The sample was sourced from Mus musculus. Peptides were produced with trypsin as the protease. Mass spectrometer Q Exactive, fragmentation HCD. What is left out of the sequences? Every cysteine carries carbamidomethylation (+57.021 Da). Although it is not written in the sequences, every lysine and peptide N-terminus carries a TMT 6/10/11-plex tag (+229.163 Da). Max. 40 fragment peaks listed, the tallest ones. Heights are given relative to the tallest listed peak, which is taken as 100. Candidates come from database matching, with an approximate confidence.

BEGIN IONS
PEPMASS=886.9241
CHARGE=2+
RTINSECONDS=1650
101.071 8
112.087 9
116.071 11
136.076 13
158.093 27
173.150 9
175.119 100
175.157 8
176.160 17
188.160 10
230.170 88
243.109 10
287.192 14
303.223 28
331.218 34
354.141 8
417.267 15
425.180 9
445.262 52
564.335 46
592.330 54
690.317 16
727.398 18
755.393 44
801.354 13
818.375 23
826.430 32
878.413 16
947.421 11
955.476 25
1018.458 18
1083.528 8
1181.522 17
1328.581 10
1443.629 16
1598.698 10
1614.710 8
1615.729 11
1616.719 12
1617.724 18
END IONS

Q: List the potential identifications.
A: TNFYAEQGGQASDR (confidence 99%)

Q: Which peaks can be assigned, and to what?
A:
- imm Q, 101.07
- imm R-NH3, 112.09
- imm Y, 136.08
- y(1)-NH3, 158.09
- y(1), 175.12
- tag ion, 230.17
- int(QGG), 243.11
- a(1), 303.22
- b(1), 331.22
- a(2), 417.27
- int(NFY), 425.18
- b(2), 445.26
- a(3), 564.34
- b(3), 592.33
- y(7), 690.32
- a(4), 727.40
- b(4), 755.39
- y(8)-NH3, 801.35
- y(8), 818.38
- b(5), 826.43
- precursor-NH3++, 878.41
- y(9), 947.42
- b(6), 955.48
- y(10), 1018.46
- b(7), 1083.53
- y(11), 1181.52
- y(12), 1328.58